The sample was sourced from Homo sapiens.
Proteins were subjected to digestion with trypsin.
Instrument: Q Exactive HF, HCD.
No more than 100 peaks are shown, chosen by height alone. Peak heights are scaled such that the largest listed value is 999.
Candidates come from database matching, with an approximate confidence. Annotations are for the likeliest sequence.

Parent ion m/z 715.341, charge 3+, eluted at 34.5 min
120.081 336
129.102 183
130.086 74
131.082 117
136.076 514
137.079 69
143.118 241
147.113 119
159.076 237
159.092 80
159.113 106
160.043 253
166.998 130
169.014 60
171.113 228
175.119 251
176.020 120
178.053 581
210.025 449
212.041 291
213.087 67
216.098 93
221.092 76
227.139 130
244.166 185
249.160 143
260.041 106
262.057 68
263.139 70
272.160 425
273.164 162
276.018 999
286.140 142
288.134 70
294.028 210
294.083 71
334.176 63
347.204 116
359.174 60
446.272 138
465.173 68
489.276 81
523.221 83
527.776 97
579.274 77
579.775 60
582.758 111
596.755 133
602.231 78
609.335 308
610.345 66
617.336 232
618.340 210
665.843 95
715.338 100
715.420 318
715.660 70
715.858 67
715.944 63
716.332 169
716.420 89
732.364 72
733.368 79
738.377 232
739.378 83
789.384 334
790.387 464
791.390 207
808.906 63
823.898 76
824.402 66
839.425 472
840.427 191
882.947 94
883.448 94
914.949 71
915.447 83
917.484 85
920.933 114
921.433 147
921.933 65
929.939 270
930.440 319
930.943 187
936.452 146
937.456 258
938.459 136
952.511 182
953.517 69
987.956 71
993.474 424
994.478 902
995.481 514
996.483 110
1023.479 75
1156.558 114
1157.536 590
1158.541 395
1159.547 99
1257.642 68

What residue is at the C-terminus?
Arginine, symbol R.

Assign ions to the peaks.
y1 +R 175.119, y3 +AT 347.204, y4 +V 446.272, y5 +Y 609.335, y6 +E 738.377, y7 +T 839.425, y8 +L 952.511, y11 +TGF 1257.642, y14 2+ +HDH 823.898, y16 2+ +PD 929.939, b2 +VA 171.113, b3 +D 286.140, b10 2+ 523.221, b11 2+ +F 596.755, y16-H2O 2+ 920.933, y16-NH3 2+ 921.433, a2 143.118, p 3+ 715.338, internal-YVA 334.176, internal-DPDH 465.173, internal-PDHDH 602.231, imm F 120.081, imm Y 136.076, imm Y 13C 137.079, y6 13C 739.378, y14 2+ 13C 824.402, y7 13C 840.427, y16-NH3 2+ 13C 921.933, y16 2+ 13C 930.440, y16 2+ 13C2 930.943, y8 13C 953.517

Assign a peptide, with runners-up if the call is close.
1. VADPDHDHTGFLTEYVATR - 0.99
Likely co-fragmented peptide: SAIYGFGDQSNLR (2+), giving b2 159.076, b3 272.160, y4 489.276, y5 617.336, y6 732.364, y7 789.384, y8 936.452, y9 993.474